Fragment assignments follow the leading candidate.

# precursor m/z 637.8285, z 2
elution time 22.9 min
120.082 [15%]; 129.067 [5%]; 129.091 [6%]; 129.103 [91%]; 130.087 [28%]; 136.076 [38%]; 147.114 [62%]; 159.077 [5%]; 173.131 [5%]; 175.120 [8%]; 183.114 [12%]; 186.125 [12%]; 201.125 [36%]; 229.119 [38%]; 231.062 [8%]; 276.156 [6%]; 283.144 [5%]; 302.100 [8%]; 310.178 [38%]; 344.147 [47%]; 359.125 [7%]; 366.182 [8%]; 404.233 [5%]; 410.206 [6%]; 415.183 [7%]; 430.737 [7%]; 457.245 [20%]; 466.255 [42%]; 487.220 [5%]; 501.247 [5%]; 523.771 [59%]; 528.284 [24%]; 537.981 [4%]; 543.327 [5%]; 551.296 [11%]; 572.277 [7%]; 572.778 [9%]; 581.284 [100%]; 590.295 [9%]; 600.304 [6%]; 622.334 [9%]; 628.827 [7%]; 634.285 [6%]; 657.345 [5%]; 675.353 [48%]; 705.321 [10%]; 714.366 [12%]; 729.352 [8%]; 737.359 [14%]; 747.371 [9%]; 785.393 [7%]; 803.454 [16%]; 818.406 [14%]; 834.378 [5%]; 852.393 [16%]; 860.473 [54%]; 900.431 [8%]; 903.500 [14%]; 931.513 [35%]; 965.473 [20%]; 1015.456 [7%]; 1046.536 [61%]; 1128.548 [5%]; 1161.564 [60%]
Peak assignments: [(120.082, "F immonium"), (129.067, "AG internal"), (129.103, "y1-H2O"), (130.087, "y1-NH3"), (136.076, "Y immonium"), (147.114, "y1"), (186.125, "GK internal"), (201.125, "a2"), (229.119, "b2"), (231.062, "DD internal"), (302.100, "DDA internal"), (310.178, "y2"), (344.147, "b3"), (366.182, "FAF internal"), (404.233, "AGKF internal"), (415.183, "b4"), (430.737, "y7^2+"), (457.245, "y3"), (466.255, "y8^2+"), (523.771, "y9^2+"), (528.284, "y4"), (572.277, "y10-H2O^2+"), (572.778, "y10-NH3^2+"), (581.284, "y10^2+"), (600.304, "b6"), (628.827, "parent-H2O^2+"), (675.353, "y5"), (729.352, "b7-H2O"), (747.371, "b7"), (803.454, "y6"), (818.406, "b8"), (860.473, "y7"), (931.513, "y8"), (965.473, "b9"), (1046.536, "y9"), (1128.548, "b10"), (1161.564, "y10")]
Best candidate: IDDAGKFAFYK
Match probability: 0.99
Molecular formula: C61H87N13O17
Precursor error: +6.4 ppm
Explained intensity: 83%
Bonds covered: 10 of 10
Protein match: Branched-chain amino acid ABC transporter substrate-binding protein (C3Y92_15025, A0A4P6HST2)
Observed mass: 1273.642 Da

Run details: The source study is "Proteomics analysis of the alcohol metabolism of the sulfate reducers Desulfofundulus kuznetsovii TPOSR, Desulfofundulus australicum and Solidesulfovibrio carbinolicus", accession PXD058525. Sample conditions: material: cells; genotype: wild type; treatment: electron donor: ethanol; dose: 20 mM; medium: sulfate basal medium with cobalt and vitamin B12; time: mid-exponential phase. Digestion protease: trypsin. Instrument = Orbitrap Exploris 480; fragmentation = HCD.